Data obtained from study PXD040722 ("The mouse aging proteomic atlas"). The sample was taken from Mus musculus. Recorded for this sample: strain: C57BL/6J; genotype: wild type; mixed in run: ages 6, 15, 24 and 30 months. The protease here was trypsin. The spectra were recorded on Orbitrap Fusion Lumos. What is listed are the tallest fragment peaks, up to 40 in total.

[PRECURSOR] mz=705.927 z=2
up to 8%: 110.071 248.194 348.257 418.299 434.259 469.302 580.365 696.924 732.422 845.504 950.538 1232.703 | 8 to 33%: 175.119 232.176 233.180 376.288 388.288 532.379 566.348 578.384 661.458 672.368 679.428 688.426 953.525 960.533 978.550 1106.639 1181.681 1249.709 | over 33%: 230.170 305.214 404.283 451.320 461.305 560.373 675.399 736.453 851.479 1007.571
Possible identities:
1. (+304.21)-VGVN(+0.98)GLDK(+304.21) (99%)
Modified residues: a TMTpro tag on the N-terminus, deamidation on N4 and a TMTpro tag on K8
Bonds covered: 7 of 7
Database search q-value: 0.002
Taxon: Mus musculus
Neutral mass: 1409.839 Da
Annotated peaks:
305.214 → whole tag
376.288 → a1
404.283 → b1
451.320 → y1
461.305 → b2
532.379 → a3
560.373 → b3
566.348 → y2
675.399 → b4
679.428 → y3
696.924 → parent-H2O++
732.422 → b5
736.453 → y4
845.504 → b6
851.479 → y5
960.533 → b7
1007.571 → y7